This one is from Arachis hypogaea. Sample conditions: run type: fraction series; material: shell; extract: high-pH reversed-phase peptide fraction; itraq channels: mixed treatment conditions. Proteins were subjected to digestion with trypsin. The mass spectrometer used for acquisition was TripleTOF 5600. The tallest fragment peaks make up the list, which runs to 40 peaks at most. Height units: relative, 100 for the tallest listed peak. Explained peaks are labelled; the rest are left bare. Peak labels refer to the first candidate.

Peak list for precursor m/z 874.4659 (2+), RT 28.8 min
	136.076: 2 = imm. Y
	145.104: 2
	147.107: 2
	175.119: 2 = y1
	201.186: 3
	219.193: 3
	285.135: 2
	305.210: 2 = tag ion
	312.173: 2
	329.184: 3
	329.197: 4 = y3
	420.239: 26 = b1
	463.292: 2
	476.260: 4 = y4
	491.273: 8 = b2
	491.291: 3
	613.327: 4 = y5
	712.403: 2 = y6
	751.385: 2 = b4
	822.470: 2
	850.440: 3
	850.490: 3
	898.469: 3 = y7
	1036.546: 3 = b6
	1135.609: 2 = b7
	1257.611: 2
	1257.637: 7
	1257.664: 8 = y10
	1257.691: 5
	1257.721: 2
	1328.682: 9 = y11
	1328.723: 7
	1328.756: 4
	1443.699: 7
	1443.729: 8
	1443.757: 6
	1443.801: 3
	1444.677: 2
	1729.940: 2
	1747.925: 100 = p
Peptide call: (+304.21)-DAPYVWVHFPGR
P(correct): 0.99
PTMs: an iTRAQ 8-plex tag on the N-terminus | Formula: C77[13C]7H118N21[15N]O19 | Calculated mass: 1746.9149 Da | Error: +1.4 ppm | Share of listed intensity explained: 69%